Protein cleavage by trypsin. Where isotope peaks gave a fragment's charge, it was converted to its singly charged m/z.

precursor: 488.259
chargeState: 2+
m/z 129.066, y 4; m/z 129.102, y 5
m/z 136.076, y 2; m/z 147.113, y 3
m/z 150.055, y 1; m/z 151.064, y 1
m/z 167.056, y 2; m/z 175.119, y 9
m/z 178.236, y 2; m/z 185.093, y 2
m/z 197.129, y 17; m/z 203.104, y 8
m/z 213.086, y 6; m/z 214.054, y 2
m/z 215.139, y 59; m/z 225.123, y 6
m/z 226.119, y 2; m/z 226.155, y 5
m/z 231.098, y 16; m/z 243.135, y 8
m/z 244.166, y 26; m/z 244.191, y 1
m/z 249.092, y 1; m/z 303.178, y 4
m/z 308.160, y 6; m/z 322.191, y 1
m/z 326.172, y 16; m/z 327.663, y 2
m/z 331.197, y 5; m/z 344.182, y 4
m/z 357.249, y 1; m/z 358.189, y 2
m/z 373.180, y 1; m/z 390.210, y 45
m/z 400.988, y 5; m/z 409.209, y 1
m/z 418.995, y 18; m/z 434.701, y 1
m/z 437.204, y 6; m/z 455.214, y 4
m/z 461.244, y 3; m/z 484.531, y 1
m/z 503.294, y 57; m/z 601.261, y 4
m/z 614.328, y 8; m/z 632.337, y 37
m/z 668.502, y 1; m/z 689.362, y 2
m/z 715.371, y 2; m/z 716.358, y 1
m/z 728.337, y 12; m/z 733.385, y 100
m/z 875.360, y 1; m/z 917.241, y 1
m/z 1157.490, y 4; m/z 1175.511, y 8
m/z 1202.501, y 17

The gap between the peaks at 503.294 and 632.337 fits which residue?
The gap comes to 129.043. The residue that fits is glutamate (E), residue mass 129.043.

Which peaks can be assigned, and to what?
175.119 -> y1, 203.104 -> TE-CO internal, 213.086 -> TE-H2O internal, 215.139 -> a2, 225.123 -> b2-H2O, 231.098 -> TE internal, 243.135 -> b2, 303.178 -> y2, 308.160 -> y5-NH3 2+, 326.172 -> b3-H2O, 344.182 -> b3, 358.189 -> y6-H2O 2+, 373.180 -> y3-NH3, 390.210 -> y3, 455.214 -> b4-H2O, 503.294 -> y4, 614.328 -> y5-H2O, 632.337 -> y5, 715.371 -> y6-H2O, 716.358 -> y6-NH3, 733.385 -> y6

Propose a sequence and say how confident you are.
EITELSQR
Certainty: very strong
Close rivals: none

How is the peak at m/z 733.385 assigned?
The peak at m/z 733.385 is the ion y6, which here means the last 6 residues (TELSQR), charge 1+.